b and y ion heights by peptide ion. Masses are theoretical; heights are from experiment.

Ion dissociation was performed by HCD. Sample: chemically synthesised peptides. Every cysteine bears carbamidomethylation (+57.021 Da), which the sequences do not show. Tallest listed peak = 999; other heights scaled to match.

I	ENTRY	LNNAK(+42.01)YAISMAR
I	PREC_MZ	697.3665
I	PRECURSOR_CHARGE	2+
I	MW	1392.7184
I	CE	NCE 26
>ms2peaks
175.119; 40 = y1+ / 228.134; 270 = b2+ /
246.156; 70 = y2+ / 342.177; 180 = b3+ /
377.197; 40 = y3+ / 413.214; 160 = b4+ /
464.229; 420 = y4+ / 491.263; 80 = y8++ /
577.313; 250 = y5+ / 583.320; 190 = b5+ /
583.803; 130 = y10++ / 640.824; 110 = y11++ /
648.350; 529 = y6+ / 746.383; 30 = b6+ /
811.413; 999 = y7+ / 981.519; 649 = y8+ /
1052.556; 340 = y9+ / 1166.599; 350 = y10+ /
1280.642; 20 = y11+
END

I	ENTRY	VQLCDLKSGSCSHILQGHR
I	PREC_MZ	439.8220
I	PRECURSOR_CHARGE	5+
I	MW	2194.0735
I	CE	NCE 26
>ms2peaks
175.119; 104 = y1+ / 228.134; 260 = b2+ /
305.675; 42 = y5++ / 312.178; 42 = y2+ /
341.218; 31 = b3+ / 362.217; 31 = y6++ /
369.199; 187 = y3+ / 398.865; 21 = y10+++ /
417.872; 21 = y11+++ / 430.746; 83 = y7++ /
446.883; 73 = y12+++ / 474.262; 62 = y8++ /
489.581; 187 = y13+++ / 497.258; 239 = y4+ /
527.276; 281 = y14+++ / 529.254; 21 = b14+++ /
554.277; 83 = y9++ / 565.618; 479 = y15+++ /
566.948; 21 = b15+++ / 597.793; 114 = y10++ /
610.342; 364 = y5+ / 618.961; 999 = y16+++ /
626.304; 229 = y11++ / 656.656; 42 = y17+++ /
669.820; 614 = y12++ / 723.426; 125 = y6+ /
733.868; 125 = y13++ / 790.410; 42 = y14++ /
860.485; 31 = y7+
END

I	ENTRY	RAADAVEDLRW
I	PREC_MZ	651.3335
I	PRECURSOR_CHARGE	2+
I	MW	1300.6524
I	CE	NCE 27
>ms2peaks
205.097; 80 = y1+ / 361.198; 10 = y2+ /
414.210; 280 = b4+ / 474.282; 979 = y3+ /
485.247; 10 = b5+ / 549.289; 170 = b10++ /
584.315; 20 = b6+ / 589.309; 40 = y4+ /
713.358; 60 = b7+ / 828.385; 999 = b8+ /
888.457; 220 = y7+ / 941.469; 40 = b9+ /
1003.484; 10 = y8+ / 1074.521; 10 = y9+ /
1145.559; 40 = y10+
END

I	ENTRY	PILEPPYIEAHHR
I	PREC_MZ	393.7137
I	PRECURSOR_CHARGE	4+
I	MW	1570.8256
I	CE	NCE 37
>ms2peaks
175.119; 589 = y1+ / 211.144; 999 = b2+ /
225.122; 140 = y3++ / 260.641; 110 = y4++ /
312.178; 410 = y2+ / 324.228; 589 = b3+ /
325.162; 80 = y5++ / 381.704; 120 = y6++ /
449.237; 270 = y3+ / 453.271; 509 = b4+ /
463.236; 60 = y7++ / 511.762; 40 = y8++ /
520.274; 669 = y4+ / 550.324; 210 = b5+ /
560.288; 30 = y9++ / 649.316; 939 = y5+ /
762.401; 460 = y6+ / 925.464; 250 = y7+ /
1022.517; 30 = y8+
END

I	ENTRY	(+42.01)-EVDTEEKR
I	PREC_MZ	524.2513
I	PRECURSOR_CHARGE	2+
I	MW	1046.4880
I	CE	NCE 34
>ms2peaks
175.119; 280 = y1+ / 271.129; 140 = b2+ /
303.214; 160 = y2+ / 331.677; 310 = y5++ /
386.156; 40 = b3+ / 389.190; 320 = y6++ /
432.257; 210 = y3+ / 438.725; 559 = y7++ /
487.203; 30 = b4+ / 561.299; 250 = y4+ /
662.347; 579 = y5+ / 777.374; 999 = y6+ /
876.442; 300 = y7+
END

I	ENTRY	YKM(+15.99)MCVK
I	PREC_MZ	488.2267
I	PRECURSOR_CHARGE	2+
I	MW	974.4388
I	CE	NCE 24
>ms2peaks
147.113; 290 = y1+ / 246.181; 100 = y2+ /
292.166; 430 = b2+ / 406.212; 70 = y3+ /
406.695; 370 = y6++ / 439.201; 50 = b3+ /
537.252; 200 = y4+ / 684.288; 999 = y5+ /
730.272; 50 = b5+ / 829.341; 190 = b6+
END

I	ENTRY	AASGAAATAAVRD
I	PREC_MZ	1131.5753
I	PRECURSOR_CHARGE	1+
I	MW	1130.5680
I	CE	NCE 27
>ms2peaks
429.209; 140 = b6+ / 460.251; 130 = y4+ /
500.246; 100 = b7+ / 601.294; 200 = b8+ /
672.331; 160 = b9+ / 743.368; 240 = b10+ /
989.501; 170 = y11+ / 998.538; 999 = b12+
END

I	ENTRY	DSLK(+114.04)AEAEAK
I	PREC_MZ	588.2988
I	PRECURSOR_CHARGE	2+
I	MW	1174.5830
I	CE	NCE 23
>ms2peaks
203.066; 70 = b2+ / 218.150; 280 = y2+ /
316.150; 70 = b3+ / 347.193; 80 = y3+ /
418.230; 180 = y4+ / 430.727; 250 = y7++ /
487.269; 679 = y8++ / 530.785; 370 = y9++ /
547.272; 230 = y5+ / 558.288; 400 = b4+ /
618.309; 999 = y6+ / 629.325; 140 = b5+ /
758.368; 110 = b6+ / 829.405; 90 = b7+ /
860.447; 539 = y7+ / 958.448; 200 = b8+ /
973.531; 80 = y8+ / 1029.485; 100 = b9+
END

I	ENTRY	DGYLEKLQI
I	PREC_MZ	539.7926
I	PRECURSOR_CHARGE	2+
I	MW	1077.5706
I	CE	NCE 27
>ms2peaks
132.102; 330 = y1+ / 173.056; 160 = b2+ /
260.160; 130 = y2+ / 336.119; 679 = b3+ /
372.237; 60 = y6++ / 373.245; 70 = y3+ /
410.216; 30 = b7++ / 449.203; 140 = b4+ /
453.768; 150 = y7++ / 474.245; 100 = b8++ /
501.340; 310 = y4+ / 578.246; 140 = b5+ /
630.382; 999 = y5+ / 706.341; 120 = b6+ /
743.466; 929 = y6+ / 819.425; 420 = b7+ /
906.529; 130 = y7+ / 947.483; 360 = b8+ /
963.551; 80 = y8+
END